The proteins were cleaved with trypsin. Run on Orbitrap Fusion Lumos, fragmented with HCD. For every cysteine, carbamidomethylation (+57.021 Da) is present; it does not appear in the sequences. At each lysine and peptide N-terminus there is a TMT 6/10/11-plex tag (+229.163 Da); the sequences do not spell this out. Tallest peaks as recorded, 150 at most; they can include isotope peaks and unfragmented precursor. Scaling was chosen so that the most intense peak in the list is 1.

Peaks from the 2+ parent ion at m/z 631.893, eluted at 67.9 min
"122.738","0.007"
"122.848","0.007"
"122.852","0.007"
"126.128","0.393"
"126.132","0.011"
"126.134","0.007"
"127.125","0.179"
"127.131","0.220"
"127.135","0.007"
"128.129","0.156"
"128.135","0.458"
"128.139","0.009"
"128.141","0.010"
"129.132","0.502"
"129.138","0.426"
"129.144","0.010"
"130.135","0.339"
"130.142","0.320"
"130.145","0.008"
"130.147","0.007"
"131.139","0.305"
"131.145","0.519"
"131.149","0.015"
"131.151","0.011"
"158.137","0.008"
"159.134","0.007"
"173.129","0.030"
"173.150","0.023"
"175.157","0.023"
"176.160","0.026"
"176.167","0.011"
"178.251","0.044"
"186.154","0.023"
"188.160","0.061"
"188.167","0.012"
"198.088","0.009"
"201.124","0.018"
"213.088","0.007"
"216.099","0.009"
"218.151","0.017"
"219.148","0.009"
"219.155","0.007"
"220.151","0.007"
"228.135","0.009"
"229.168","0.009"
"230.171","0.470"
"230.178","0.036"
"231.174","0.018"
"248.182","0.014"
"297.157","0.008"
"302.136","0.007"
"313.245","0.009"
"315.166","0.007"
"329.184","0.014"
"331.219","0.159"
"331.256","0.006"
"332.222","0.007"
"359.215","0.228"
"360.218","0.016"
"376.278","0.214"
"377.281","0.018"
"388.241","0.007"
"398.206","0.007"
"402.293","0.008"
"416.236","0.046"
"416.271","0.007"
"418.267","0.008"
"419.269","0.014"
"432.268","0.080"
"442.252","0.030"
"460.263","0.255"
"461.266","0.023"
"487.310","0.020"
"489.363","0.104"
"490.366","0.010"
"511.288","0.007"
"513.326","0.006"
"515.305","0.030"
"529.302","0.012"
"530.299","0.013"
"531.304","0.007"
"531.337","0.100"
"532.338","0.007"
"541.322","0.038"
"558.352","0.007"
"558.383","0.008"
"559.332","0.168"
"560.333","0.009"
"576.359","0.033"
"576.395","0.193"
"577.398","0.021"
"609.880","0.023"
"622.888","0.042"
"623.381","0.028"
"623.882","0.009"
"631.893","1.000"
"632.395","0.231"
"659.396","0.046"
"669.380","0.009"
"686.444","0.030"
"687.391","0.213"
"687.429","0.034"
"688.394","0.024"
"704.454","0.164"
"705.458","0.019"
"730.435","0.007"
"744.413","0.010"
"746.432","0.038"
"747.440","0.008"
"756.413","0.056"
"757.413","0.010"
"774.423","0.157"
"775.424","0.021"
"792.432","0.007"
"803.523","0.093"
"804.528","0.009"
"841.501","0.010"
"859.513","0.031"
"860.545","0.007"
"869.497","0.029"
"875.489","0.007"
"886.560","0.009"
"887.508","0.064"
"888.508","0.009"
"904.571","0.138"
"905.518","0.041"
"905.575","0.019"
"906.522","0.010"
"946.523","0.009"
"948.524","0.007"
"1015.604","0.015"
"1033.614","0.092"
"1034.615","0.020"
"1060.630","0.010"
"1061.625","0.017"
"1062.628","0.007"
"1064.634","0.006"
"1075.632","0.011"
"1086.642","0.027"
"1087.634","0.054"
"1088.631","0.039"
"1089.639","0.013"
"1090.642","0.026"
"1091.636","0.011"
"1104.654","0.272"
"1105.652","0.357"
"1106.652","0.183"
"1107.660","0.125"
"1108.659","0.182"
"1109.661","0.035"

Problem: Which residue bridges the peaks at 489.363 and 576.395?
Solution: Delta = 87.032; match: serine (S) (residue mass 87.032).

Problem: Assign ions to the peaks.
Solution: 376.28: y1; 489.36: y2; 576.40: y3; 704.45: y4; 803.52: y5; 904.57: y6; 359.22: b1; 460.26: b2; 559.33: b3; 687.39: b4; 774.42: b5; 887.51: b6; 558.38: y3-H2O; 686.44: y4-H2O; 687.43: y4-NH3; 886.56: y6-H2O; 442.25: b2-H2O; 541.32: b3-H2O; 669.38: b4-H2O; 756.41: b5-H2O; 869.50: b6-H2O; 331.22: a1; 432.27: a2; 531.34: a3; 659.40: a4; 746.43: a5; 859.51: a6; 622.89: p-H2O++; 623.38: p-NH3++; 631.89: p++; 173.13: int(TV-CO); 198.09: int(QS-H2O); 201.12: int(TV); 216.10: int(QS); 228.14: int(VQ); 297.16: int(VQS-H2O); 315.17: int(VQS); 329.18: int(TVQ); 230.17: cleaved tag; 126.13: tag reporter; 126.13: tag reporter; 126.13: tag reporter; 127.13: tag reporter; 127.13: tag reporter; 127.14: tag reporter; 128.13: tag reporter; 128.14: tag reporter; 128.14: tag reporter; 128.14: tag reporter; 129.13: tag reporter; 129.14: tag reporter; 129.14: tag reporter; 130.14: tag reporter; 130.14: tag reporter; 130.15: tag reporter; 130.15: tag reporter; 131.14: tag reporter; 131.15: tag reporter; 131.15: tag reporter; 131.15: tag reporter; 231.17: cleaved tag isotope; 332.22: a1 isotope; 360.22: b1 isotope; 377.28: y1 isotope; 461.27: b2 isotope; 490.37: y2 isotope; 532.34: a3 isotope; 560.33: b3 isotope; 577.40: y3 isotope; 623.88: p-NH3++ isotope; 632.40: p++ isotope; 688.39: b4 isotope; 705.46: y4 isotope; 747.44: a5 isotope; 757.41: b5-H2O isotope; 775.42: b5 isotope; 804.53: y5 isotope; 888.51: b6 isotope; 905.58: y6 isotope

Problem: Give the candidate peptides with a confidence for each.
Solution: ETVQSLK (high, 99%)

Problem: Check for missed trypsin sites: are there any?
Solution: No, none.